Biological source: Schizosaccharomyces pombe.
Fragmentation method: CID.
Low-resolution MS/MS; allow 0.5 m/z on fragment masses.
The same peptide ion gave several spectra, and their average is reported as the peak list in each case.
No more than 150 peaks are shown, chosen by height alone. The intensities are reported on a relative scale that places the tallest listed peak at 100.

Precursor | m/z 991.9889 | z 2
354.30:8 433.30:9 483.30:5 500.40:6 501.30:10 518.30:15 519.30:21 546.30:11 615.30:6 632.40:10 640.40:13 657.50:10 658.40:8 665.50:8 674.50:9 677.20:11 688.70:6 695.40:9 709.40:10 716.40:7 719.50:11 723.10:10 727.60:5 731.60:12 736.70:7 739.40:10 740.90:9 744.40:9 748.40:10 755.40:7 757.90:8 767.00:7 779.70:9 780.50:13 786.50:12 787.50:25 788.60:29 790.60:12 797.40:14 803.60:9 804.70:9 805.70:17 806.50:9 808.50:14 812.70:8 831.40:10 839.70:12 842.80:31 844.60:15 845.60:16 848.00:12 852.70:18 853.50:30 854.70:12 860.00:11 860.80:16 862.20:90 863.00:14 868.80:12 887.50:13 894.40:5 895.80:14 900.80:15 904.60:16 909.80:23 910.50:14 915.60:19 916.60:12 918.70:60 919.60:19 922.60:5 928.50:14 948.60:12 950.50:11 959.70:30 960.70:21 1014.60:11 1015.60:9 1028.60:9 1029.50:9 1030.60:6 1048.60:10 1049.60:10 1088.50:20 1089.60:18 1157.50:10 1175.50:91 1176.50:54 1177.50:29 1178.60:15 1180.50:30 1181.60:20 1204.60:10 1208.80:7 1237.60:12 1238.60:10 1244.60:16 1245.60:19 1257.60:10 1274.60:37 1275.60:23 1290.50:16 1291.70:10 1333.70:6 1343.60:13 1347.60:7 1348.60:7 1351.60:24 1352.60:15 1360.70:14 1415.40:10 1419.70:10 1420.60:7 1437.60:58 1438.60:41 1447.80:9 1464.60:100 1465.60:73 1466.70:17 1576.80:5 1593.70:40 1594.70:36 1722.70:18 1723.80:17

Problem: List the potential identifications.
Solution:
1. FLDGIYVSERGNIEELE - 0.99

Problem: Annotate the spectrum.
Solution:
433.30 → b4
518.30 → a5
519.30 → y4
546.30 → b5
615.30 → y5-NH3
632.40 → y5
709.40 → b6
719.50 → y12(2+)
767.00 → y13-H2O(2+)
808.50 → b7
862.20 → y15(2+) or b15(2+)
918.70 → y16(2+) or b16(2+)
1088.50 → y9
1157.50 → y10-H2O
1175.50 → y10
1176.50 → y10 M+1
1180.50 → b10
1181.60 → b10 M+1
1237.60 → b11
1238.60 → b11 M+1
1274.60 → y11
1275.60 → y11 M+1
1333.70 → b12-H2O
1351.60 → b12
1352.60 → b12 M+1
1437.60 → y12
1438.60 → y12 M+1
1464.60 → b13
1465.60 → b13 M+1
1576.80 → b14-NH3
1593.70 → b14
1594.70 → b14 M+1
1722.70 → y15 or b15

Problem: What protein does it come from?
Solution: Large ribosomal subunit protein uL6A (rpl901, Q10232), residues 173 to 189 (shared; other genes: 1).

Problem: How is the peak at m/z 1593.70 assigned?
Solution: The signal at m/z 1593.70 corresponds to b14, namely the first 14 residues (FLDGIYVSERGNIE), charge 1+.

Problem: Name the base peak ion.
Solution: m/z 1464.60 corresponds to b13, i.e. the first 13 residues (FLDGIYVSERGNI), charge 1+.